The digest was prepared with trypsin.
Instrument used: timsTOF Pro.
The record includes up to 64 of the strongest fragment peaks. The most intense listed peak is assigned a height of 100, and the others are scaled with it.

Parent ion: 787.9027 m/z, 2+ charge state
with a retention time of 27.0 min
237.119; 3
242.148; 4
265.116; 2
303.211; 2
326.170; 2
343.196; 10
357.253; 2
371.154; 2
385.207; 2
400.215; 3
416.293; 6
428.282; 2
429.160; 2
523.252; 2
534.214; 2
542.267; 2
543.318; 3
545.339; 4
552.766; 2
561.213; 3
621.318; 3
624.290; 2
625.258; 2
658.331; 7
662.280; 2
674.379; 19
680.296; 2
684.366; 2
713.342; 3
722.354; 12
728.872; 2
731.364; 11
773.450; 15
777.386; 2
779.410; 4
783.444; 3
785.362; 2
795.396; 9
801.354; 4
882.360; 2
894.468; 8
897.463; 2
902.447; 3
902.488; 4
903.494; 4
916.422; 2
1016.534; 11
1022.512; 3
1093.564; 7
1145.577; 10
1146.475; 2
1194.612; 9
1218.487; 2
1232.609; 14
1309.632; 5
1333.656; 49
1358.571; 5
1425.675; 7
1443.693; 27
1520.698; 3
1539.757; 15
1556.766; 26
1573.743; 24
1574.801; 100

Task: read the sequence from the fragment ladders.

For the precursor at m/z 787.9027 in charge state 2+, the neutral mass is 1573.791 Da.

Reading the y ions from the C-terminus, with water plus a proton (19.018) as the start:
y2 303.211: +284.193 = a mass that would fit K + R
y3 416.293: +113.082 = L/I
y4 545.339: +129.046 = E
y5 674.379: +129.040 = E
y6 773.450: +99.071 = V
y7 902.488: +129.038 = E
y8 1016.534: +114.046 = N
y9 1145.577: +129.043 = E
y10 1232.609: +87.032 = S
y11 1333.656: +101.047 = T
MH+ minus the last y ion: 241.14 = a mass that would fit L/I + Q

b-ion ladder, read starting at the N-terminus, from a single proton (1.007):
b2 242.148: +241.141 = a mass that would fit L/I + Q
b3 343.196: +101.048 = T

Combined: [gap 241.141]TSENEVEEL[gap 284.193]. These steps give only the mass of each gap. Each L may be isoleucine.

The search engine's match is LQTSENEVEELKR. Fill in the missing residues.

Gap 241.141 -> LQ (241.143)
Gap 284.193 -> KR (284.196)
Whole peptide: calculated 1573.795 Da, measured 1573.791.

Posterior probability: 0.99
Annotation:
| m/z | ion |
|---|---|
| 242.148 | b2 |
| 303.211 | y2 |
| 326.170 | b3-NH3 |
| 343.196 | b3 |
| 416.293 | y3 |
| 545.339 | y4 |
| 658.331 | y11-H2O^2+ |
| 674.379 | y5 |
| 722.354 | y12-H2O^2+ |
| 731.364 | y12^2+ |
| 773.450 | y6 |
| 902.488 | y7 |
| 903.494 | y7 iso1 |
| 1016.534 | y8 |
| 1145.577 | y9 |
| 1232.609 | y10 |
| 1333.656 | y11 |
| 1443.693 | y12-H2O |
| 1574.801 | parent |